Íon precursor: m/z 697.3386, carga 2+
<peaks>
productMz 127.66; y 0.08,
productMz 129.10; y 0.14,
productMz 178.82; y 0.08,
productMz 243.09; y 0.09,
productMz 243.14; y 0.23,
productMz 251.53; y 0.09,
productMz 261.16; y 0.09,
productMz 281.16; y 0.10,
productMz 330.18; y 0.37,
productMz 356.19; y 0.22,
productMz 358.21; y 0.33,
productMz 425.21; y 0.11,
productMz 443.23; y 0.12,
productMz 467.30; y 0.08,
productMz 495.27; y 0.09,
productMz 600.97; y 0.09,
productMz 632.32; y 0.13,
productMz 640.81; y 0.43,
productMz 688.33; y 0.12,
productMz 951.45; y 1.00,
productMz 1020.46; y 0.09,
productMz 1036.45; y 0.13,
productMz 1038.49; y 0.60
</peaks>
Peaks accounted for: y8 (951.45) | y9 (1038.49) | y10²⁺ (640.81) | internal-K[GG]S (330.18) | y3 (358.21) | y2-H2O (243.14) | b2 (356.19) | y1-H2O (129.10) | precursor-H2O²⁺ (688.33) | b3 (443.23) | b3-H2O (425.21) | y4 (495.27) | y9-H2O (1020.46) | y2 (261.16)
Top candidate: [Acetyl]-AK[GG]SPETEHPNK, near certain
Formula: C58H92N18O22 | Theoretical neutral mass: 1392.6634 Da | Error: -0.5 ppm | Explained intensity: 82% | Bond coverage: 6 of 10 | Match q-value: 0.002 | From protein: Probable cinnamyl alcohol dehydrogenase 9 (CAD9, P42734) | Observed mass: 1392.663 Da

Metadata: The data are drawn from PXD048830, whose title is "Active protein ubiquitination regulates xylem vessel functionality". Organism(s): Arabidopsis thaliana. Sample conditions: material: seedling; treatment: dexamethasone (DEX); dose: 10 uM; time: 6 h; medium: Murashige and Skoog medium; extract: ubiquitin remnant (K-ε-GG) peptide immunoprecipitation. Proteins were digested with trypsin. Instrument used: Q Exactive Plus. Fragmentation used: HCD.